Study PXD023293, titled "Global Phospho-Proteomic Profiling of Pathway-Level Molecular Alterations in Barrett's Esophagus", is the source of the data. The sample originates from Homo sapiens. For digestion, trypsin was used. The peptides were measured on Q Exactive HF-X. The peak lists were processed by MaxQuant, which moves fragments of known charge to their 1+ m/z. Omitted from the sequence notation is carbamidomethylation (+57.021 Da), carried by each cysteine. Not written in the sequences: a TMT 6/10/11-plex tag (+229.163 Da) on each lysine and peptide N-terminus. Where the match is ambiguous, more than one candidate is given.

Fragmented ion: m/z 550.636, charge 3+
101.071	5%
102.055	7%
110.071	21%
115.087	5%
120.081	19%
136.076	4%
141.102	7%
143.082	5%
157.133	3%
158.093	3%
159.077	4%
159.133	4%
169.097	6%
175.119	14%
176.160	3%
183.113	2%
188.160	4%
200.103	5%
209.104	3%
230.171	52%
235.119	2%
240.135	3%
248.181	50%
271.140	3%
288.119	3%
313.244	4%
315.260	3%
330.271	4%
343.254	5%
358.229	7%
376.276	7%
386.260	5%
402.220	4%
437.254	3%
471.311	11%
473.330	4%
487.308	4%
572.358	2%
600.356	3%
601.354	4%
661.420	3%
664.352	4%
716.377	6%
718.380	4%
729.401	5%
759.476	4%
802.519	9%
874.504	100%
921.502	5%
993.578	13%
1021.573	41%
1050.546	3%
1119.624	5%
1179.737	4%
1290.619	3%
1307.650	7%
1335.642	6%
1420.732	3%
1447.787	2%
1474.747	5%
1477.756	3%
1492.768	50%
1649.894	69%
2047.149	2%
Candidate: IQEEMEKER (prob. 0.90)
PTMs: only the fixed ones; Calculated mass: 1648.8860 Da; Bond coverage: 6 of 8; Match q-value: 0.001; Organism: Homo sapiens
Assignments:
101.071: Imm-Q
102.055: Imm-E
158.093: y1-NH3
175.119: y1
230.171: whole tag
315.260: a1
343.254: b1
471.311: b2
572.358: a3
600.356: b3
661.420: y3
729.401: b4
921.502: y5
1050.546: y6
1290.619: y8-NH3
1307.650: y8
1649.894: p